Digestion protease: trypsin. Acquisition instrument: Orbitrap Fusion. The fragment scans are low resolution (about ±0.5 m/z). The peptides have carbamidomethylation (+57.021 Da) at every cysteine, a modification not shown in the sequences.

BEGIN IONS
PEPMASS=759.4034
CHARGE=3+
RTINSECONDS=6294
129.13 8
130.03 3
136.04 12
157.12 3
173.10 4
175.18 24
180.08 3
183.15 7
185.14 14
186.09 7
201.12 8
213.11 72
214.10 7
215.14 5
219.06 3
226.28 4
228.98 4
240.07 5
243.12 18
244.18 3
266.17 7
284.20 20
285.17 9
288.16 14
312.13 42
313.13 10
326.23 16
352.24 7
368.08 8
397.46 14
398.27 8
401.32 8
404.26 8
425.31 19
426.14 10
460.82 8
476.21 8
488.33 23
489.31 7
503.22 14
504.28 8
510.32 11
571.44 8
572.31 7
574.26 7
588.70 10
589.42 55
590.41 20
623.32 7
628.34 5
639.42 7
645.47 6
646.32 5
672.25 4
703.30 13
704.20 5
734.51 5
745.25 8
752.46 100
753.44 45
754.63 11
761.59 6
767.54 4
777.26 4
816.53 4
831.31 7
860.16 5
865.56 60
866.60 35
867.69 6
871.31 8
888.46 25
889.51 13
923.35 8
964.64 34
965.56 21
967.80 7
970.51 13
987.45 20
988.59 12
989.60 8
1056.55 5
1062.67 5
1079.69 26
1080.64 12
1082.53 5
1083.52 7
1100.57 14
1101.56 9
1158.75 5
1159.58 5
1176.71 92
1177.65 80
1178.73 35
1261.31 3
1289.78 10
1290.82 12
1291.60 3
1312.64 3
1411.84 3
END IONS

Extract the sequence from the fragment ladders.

The precursor at m/z 759.4034, charge 3+, has a neutral mass of 2275.188 Da.

With water plus a proton (19.018) as the starting point, the y ladder from the C-terminus reads:
y1 175.18: +156.16 = R
y2 288.16: +112.98 = L/I
y3 401.32: +113.16 = L/I
y4 488.33: +87.01 = S
y5 589.42: +101.09 = T
y6 752.46: +163.04 = Y
y7 865.56: +113.10 = L/I
y8 964.64: +99.08 = V
y9 1079.69: +115.05 = D
y10 1176.71: +97.02 = P
y11 1289.78: +113.07 = L/I
Last y ion to MH+: 986.42 = an unresolved gap

b ions, from the N-terminus, starting at a proton (1.007):
b? 243.12: +242.11 = possibly E + L/I, or K/Q + N
b? 503.22: +260.10 = possibly E + M, or F + L/I, or L/I + M(+15.99), or P + Y
b? 574.26: +71.04 = A
b? 703.30: +129.04 = E
b? 831.31: +128.01 = K/Q
b? 888.46: +57.15 = G
b? 987.45: +98.99 = V
b? 1100.57: +113.12 = L/I
b? 1312.64: +212.07 = possibly D + P, or L/I + V
b? 1411.84: +99.20 = V

These singly charged ions give only part of the sequence: <242.11><260.10>AE(K/Q)GVLPDVLYTSLLR. Mass does not tell L from I, so L stands for either.

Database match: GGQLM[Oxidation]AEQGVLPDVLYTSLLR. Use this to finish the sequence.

GGQ weighs 242.102, for the gap of 242.11.
LM[Oxidation] weighs 260.119, for the gap of 260.10.
The peptide's calculated mass is 2275.188 Da.

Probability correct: 0.99
Annotated peaks: {"imm Y": 136.04, "y1-H2O": 157.12, "y1": 175.18, "b3": 243.12, "y2": 288.16, "y3": 401.32, "y4": 488.33, "y4 M+1": 489.31, "b5": 503.22, "y5-H2O": 571.44, "b6": 574.26, "y10^2+": 588.70, "y5": 589.42, "y5 M+1": 590.41, "y11^2+": 645.47, "b7": 703.30, "b7 M+1": 704.20, "y6-H2O": 734.51, "y6": 752.46, "y6 M+1": 753.44, "b8": 831.31, "y7": 865.56, "y7 M+1": 866.60, "b9-NH3": 871.31, "b9": 888.46, "b9 M+1": 889.51, "y8": 964.64, "y8 M+1": 965.56, "b10-NH3": 970.51, "b10": 987.45, "b10 M+1": 988.59, "y9-NH3": 1062.67, "y9": 1079.69, "y9 M+1": 1080.64, "b11-H2O": 1082.53, "b11-NH3": 1083.52, "b11": 1100.57, "b11 M+1": 1101.56, "y10": 1176.71, "y10 M+1": 1177.65, "y11": 1289.78, "b13": 1312.64, "b14": 1411.84}